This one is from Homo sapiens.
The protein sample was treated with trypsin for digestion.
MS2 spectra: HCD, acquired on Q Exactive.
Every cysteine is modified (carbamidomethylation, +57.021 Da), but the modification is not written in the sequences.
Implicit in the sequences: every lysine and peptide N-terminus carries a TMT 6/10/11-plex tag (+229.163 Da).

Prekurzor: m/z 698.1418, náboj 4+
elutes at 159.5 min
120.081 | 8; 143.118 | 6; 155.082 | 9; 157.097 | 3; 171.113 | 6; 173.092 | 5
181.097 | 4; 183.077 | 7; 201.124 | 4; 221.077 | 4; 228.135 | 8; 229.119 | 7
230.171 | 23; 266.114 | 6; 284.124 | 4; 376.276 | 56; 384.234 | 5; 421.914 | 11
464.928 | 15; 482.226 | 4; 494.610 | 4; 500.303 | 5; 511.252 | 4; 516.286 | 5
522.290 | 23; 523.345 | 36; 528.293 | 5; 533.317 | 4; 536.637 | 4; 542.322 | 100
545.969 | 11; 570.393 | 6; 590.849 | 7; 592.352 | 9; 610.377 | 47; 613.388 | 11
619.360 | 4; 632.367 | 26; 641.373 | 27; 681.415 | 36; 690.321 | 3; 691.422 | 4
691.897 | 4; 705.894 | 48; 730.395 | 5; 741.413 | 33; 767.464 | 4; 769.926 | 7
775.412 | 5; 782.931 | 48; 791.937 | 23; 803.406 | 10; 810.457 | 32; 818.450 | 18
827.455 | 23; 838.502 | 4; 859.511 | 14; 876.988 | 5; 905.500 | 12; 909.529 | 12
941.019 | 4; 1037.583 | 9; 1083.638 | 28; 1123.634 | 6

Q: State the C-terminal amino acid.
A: K, that is, lysine.

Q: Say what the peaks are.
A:
y1+: 376.276
y2+: 523.345
y3+: 610.377
y4+: 681.415
y5+: 810.457
y6+: 909.529
y8+: 1037.583
b3+: 570.393
b8+: 1083.638
b8++: 542.322
b9++: 590.849
b10++: 641.373
b11++: 705.894
b12++: 741.413
b13++: 791.937
b14++: 827.455
b15++: 876.988
b16++: 905.500
b17++: 941.019
b8-H2O++: 533.317
b10-H2O++: 632.367
b13-H2O++: 782.931
b14-H2O++: 818.450
internal-AV-CO: 143.118
internal-AT-H2O: 155.082
internal-VG: 157.097
internal-AV: 171.113
internal-AT: 173.092
internal-VE-CO: 201.124
internal-AVG: 228.135
internal-VE: 229.119
imm. F: 120.081
tag ion: 230.171

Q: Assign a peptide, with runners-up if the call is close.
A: RLAPITSDPTEATAVGAVEASFK
How sure: 99%
Other candidates: -
Probably co-isolated: GVNLPGAAVDLPAVSEK [z=3] - b3+ 500.303, y3+ 592.352, b4+ 613.388, y4+ 691.422, b6+ 767.464, b7+ 838.502, y6+ 859.511, b10+ 1123.634